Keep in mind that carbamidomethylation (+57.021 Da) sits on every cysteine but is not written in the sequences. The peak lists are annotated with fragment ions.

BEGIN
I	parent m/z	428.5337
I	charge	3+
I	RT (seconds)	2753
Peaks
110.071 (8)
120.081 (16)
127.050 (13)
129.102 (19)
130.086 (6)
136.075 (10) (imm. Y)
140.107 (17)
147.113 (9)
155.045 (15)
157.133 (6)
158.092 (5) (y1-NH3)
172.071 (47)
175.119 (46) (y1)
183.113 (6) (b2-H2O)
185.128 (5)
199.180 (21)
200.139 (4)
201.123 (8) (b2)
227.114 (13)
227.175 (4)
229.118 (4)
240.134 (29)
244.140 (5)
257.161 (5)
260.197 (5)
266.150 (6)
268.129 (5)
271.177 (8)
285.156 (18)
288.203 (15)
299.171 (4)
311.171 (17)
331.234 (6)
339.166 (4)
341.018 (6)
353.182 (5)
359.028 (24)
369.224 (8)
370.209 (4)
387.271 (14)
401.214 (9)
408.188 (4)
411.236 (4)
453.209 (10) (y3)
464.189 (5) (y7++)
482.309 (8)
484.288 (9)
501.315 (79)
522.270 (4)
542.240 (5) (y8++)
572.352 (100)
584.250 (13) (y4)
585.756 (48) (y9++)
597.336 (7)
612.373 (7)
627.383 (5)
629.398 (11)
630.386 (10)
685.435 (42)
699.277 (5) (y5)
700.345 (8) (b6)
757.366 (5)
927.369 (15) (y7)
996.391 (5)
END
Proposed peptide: ISRPMDMYDR, probability 99%
Mods: none; Molecular formula: C53H86N16O17S2; Calculated monoisotopic mass: 1282.5798 Da; Error: -0.4 ppm; Share of listed intensity explained: 21%; Taxon: Homo sapiens; Measured neutral mass: 1282.579 Da; Order not fixed by the main ion series: P4-M5, Y8-D9

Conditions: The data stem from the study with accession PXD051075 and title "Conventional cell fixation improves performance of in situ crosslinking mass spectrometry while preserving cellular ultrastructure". The study's record names Escherichia coli and Homo sapiens. Recorded for this sample: strain: A549; material: cells; treatment: 4% formaldehyde fixation; dose: 1 mM labeling reagent; time: 30 min labeling; medium: Ham's F-12K with 10% FBS. The proteins underwent trypsin digestion. Fragmentation: HCD; instrument: Orbitrap Eclipse.